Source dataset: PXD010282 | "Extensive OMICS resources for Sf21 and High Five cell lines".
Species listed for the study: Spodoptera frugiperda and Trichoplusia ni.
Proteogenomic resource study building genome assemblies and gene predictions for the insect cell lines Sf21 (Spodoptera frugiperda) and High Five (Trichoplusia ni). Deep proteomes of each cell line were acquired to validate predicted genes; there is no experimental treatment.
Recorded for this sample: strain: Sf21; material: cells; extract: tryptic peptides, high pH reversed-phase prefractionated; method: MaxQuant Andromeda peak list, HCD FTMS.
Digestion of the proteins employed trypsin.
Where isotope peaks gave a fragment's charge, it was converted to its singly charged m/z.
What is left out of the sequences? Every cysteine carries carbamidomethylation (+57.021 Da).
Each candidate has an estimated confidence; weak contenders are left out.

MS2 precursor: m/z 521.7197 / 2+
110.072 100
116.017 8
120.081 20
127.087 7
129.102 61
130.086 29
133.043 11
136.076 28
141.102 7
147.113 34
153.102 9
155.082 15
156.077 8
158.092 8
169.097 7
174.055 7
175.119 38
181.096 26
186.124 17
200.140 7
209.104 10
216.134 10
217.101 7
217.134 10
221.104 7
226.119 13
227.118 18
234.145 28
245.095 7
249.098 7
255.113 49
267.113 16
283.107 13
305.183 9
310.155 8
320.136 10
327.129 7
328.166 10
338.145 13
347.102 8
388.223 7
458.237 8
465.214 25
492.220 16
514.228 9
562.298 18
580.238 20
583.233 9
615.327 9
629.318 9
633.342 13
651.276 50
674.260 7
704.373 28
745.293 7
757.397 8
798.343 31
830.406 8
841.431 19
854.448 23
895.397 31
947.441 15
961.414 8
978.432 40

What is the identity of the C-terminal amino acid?
That is lysine (K).

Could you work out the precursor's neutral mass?
1041.425 Da, obtained as 2 × (m/z − 1.00728).

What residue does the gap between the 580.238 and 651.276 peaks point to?
The match is alanine (A): gap 71.038, residue mass 71.037.

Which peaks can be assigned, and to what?
147.113: y1 +K
234.145: y2 +S
305.183: y3 +A
465.214: y4 +C
580.238: y5 +D
651.276: y6 +A
798.343: y7 +F
895.397: y8 +P
245.095: b2 +M(ox)P
129.102: y1-18
130.086: y1-17
216.134: y2-18
181.096: b2-64
328.166: b3-64
514.228: b5-64
674.260: b6-64
745.293: b7-64
217.101: a2
347.102: internal-ADC
120.081: F immonium
133.043: C(cam) immonium

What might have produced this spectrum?
1) M(ox)PFADCASK (99%)

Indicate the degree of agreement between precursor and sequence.
The deviation from the calculated m/z of 521.7203 is -1.1 ppm.

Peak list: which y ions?
y1, y2, y3, y4, y5, y6, y7 and y8.

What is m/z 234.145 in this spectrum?
m/z 234.145 represents y2, namely the last 2 residues (SK), charge 1+.

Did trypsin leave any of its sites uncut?
No, none.